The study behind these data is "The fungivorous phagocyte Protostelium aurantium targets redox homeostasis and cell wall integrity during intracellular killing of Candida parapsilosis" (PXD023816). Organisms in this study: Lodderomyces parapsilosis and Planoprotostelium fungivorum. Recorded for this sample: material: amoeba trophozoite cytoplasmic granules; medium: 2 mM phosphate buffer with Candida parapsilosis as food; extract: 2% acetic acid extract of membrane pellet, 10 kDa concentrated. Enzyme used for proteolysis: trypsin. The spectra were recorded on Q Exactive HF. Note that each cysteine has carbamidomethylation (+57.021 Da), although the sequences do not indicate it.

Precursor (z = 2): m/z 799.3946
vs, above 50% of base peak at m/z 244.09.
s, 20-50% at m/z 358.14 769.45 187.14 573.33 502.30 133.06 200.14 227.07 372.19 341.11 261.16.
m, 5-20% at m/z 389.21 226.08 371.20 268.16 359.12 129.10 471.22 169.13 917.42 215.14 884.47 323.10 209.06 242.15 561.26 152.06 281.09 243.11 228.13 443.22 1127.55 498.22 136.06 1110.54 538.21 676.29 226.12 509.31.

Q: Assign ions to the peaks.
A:
| m/z | ion |
|---|---|
| 261.16 | y2 |
| 389.21 | y3 |
| 502.30 | y4 |
| 573.33 | y5 |
| 769.45 | y7 |
| 884.47 | y8 |
| 244.09 | b2 |
| 358.14 | b3 |
| 471.22 | b4 |
| 129.10 | y1-18 |
| 371.20 | y3-18 |
| 372.19 | y3-17 |
| 1110.54 | y10-17 |
| 226.08 | b2-18 |
| 227.07 | b2-17 |
| 341.11 | b3-17 |
| 200.14 | internal NI-28 |
| 228.13 | internal NI |
| 242.15 | internal IQ |
| 243.11 | internal QN |
| 268.16 | internal PVA |
| 509.31 | internal PVALQ |

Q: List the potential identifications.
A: DQNIQDDPVALQNK (very strong)

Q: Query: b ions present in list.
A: b2, b3 and b4.